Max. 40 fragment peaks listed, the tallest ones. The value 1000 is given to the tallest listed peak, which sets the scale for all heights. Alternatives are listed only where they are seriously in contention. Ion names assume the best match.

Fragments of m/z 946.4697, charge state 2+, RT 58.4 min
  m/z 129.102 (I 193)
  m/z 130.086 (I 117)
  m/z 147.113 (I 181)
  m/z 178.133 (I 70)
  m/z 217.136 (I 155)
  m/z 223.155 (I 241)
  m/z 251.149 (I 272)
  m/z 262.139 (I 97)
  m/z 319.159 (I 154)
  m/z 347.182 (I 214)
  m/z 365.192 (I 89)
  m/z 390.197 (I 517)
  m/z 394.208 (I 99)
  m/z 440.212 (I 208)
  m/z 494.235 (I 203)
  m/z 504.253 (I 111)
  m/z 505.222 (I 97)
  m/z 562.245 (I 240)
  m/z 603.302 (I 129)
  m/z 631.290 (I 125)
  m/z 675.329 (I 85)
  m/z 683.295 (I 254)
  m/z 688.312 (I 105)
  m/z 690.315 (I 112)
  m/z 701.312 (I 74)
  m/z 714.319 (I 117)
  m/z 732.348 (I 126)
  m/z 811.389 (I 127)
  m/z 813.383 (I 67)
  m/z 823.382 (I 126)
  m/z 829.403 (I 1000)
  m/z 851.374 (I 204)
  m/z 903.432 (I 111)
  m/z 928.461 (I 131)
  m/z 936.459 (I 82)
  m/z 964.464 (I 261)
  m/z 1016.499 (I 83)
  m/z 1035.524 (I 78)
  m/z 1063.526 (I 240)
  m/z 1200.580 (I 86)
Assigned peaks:
mz,ion
147.113,y1
262.139,y2
319.159,y3
390.197,y4
505.222,y5
562.245,y6
675.329,y7
732.348,y8
829.403,y9
928.461,y10
251.149,b2
365.192,b3
494.235,b4
631.290,b5
688.312,b6
851.374,b7
964.464,b8
1063.526,b9
129.102,y1-H2O
130.086,y1-NH3
811.389,y9-H2O
347.182,b3-H2O
1200.580,b11-NH3
223.155,a2
823.382,a7
936.459,a8
440.212,int PGLGD
Best match: HLNEHGYIVPGLGDAGDK
Certainty: high, 99%
Runners-up: n/a
Elemental formula: C83H126N24O27
Calculated mass: 1890.9224 Da
Precursor mass error: +1.3 ppm
Matched intensity: 79%
Bonds covered: 16 of 17
From protein: Uracil phosphoribosyltransferase (upp, B4EY88)

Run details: Species listed for the study: Candida albicans and Proteus mirabilis HI4320. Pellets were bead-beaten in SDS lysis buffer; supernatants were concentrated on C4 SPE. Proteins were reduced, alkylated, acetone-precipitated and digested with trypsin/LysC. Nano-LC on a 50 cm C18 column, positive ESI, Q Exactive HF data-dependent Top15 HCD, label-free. The sample: strain: HI4320; medium: KBM cell culture medium; treatment: none (unconditioned medium); time: 5 h. Proteins were proteolysed with trypsin. What were the spectra measured on? Q Exactive HF.